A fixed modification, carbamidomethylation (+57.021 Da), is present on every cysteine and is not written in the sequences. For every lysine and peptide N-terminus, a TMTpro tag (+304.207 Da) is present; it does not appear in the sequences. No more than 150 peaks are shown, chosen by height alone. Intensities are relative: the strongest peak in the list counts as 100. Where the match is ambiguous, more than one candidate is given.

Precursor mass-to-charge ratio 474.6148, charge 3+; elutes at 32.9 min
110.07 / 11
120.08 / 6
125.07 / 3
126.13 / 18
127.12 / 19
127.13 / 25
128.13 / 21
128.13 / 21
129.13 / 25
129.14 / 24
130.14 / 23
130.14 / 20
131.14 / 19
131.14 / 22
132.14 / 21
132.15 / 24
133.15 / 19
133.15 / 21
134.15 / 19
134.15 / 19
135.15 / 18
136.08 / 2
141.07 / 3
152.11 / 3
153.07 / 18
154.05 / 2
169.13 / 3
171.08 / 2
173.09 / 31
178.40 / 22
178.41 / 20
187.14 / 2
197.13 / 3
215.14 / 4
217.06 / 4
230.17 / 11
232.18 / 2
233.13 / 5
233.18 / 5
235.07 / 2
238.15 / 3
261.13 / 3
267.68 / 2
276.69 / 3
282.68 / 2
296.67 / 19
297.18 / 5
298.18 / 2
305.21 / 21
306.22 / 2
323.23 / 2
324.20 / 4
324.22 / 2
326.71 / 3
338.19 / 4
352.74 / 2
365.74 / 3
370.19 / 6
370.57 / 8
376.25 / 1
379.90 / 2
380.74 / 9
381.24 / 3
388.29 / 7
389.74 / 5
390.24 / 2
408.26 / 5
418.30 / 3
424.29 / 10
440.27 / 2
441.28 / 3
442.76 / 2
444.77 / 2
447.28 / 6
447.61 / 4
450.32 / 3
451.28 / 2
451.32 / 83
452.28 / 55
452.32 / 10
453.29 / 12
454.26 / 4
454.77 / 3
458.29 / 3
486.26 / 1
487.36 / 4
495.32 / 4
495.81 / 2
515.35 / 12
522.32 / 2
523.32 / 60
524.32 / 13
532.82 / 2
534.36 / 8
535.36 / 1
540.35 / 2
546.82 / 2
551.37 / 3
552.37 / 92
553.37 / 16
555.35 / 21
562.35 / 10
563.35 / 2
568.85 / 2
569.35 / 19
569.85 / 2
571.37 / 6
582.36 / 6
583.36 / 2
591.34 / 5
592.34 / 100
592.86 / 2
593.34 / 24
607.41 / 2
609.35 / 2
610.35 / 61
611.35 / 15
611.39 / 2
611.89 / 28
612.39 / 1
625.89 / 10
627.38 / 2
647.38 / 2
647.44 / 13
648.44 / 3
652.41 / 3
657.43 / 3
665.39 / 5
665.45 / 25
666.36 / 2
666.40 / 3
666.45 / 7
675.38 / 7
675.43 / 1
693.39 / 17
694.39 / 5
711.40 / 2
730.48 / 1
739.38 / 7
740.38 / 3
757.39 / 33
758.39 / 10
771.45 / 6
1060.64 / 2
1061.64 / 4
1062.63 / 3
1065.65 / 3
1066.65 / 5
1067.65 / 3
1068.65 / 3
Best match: FASM(ox)LTK, probability 99%
Modifications: oxidation on M4
Mass error: -1.4 ppm
Intensity explained: 71%
Backbone bonds with an ion: 6 of 6
Species: Homo sapiens
Precursor neutral mass: 1420.823 Da
Labelled peaks: imm(F) (120.08) | reporter ion (126.13) | reporter ion (127.12) | reporter ion (127.13) | reporter ion (128.13) | reporter ion (128.13) | reporter ion (129.13) | reporter ion (129.14) | reporter ion (130.14) | reporter ion (130.14) | reporter ion (131.14) | reporter ion (131.14) | reporter ion (132.14) | reporter ion (132.15) | reporter ion (133.15) | reporter ion (133.15) | reporter ion (134.15) | reporter ion (134.15) | reporter ion (135.15) | int LT-CO (187.14) | int LT-H2O (197.13) | int LT (215.14) | int SM(ox)-H2O (217.06) | int M(ox)L-CO (233.13) | int SM(ox) (235.07) | int M(ox)L (261.13) | y2-H2O++ (267.68) | y2++ (276.69) | cleaved tag (305.21) | cleaved tag isotope (306.22) | y3-H2O++ (324.22) | a1 (424.29) | y1 (451.32) | b1 (452.28) | y1 isotope (452.32) | precursor-CH4SO+++ (453.29) | a2 (495.32) | b2 (523.32) | b2 isotope (524.32) | y2-H2O (534.36) | y2-H2O isotope (535.36) | y2 (552.37) | y2 isotope (553.37) | a3 (582.36) | a3 isotope (583.36) | b3-H2O (592.34) | b3-H2O isotope (593.34) | b3 (610.35) | b3 isotope (611.35) | y3-H2O (647.44) | y3-H2O isotope (648.44) | y3 (665.45) | y3 isotope (666.45) | b4-CH4SO (693.39) | b4-CH4SO isotope (694.39) | b4-H2O (739.38) | b4-H2O isotope (740.38) | b4 (757.39) | b4 isotope (758.39)

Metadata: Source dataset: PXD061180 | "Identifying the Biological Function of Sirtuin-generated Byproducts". Sample: Homo sapiens. Experimental condition: strain: HCT116; material: cell lysate; extract: soluble fraction after 48-58 °C heat gradient; multiplexed treatments: water control, O-acetyl-ADP-ribose, ADP-ribose, nicotinamide, NAD, AMP (1 mM each). enzyme=trypsin. Tandem mass spectra were obtained on Orbitrap Fusion Lumos by means of HCD fragmentation.